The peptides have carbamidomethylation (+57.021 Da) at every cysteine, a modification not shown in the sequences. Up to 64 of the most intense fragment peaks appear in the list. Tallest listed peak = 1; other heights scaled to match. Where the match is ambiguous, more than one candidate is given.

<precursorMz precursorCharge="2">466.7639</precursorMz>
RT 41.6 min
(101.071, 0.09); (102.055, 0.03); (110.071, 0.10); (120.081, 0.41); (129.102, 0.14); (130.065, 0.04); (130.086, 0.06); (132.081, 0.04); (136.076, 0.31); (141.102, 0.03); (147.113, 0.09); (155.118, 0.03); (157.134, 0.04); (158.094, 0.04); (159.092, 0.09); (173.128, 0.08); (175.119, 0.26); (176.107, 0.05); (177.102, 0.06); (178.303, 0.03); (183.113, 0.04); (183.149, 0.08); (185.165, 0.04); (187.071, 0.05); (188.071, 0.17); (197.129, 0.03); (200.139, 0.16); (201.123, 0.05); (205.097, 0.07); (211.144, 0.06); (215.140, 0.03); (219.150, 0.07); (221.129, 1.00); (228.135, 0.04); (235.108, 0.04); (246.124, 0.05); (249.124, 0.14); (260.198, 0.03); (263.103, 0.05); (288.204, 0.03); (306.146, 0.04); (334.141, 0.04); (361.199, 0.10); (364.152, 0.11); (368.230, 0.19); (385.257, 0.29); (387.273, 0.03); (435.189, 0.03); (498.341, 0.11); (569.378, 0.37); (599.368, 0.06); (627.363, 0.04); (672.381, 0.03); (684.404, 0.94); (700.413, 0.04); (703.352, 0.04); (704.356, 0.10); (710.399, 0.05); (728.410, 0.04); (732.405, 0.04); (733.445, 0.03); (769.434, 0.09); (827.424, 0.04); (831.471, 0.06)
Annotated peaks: y1 +R 175.119 | y2 +L 288.204 | y3 +P 385.257 | y4 +I 498.341 | y5 +A 569.378 | y6 +D 684.404 | y7 +F 831.471 | b2 +TF 249.124 | b3 +D 364.152 | b4 +A 435.189 | y1-17 158.094 | y3-17 368.230 | a2 221.129 | int IP-28 183.149 | int DA 187.071 | int IP 211.144 | int FD-28 235.108 | int FD 263.103 | int FDA 334.141 | immonium F 120.081
Ranked matches:
1. TFDAIPLR (prob. 99%)
Elemental formula: C43H69N11O12
Intensity explained: 60%
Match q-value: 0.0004

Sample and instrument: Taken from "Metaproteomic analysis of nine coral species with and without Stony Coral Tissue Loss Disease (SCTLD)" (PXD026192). Protein cleavage by trypsin. Mass spectrometer used: Orbitrap Fusion Lumos.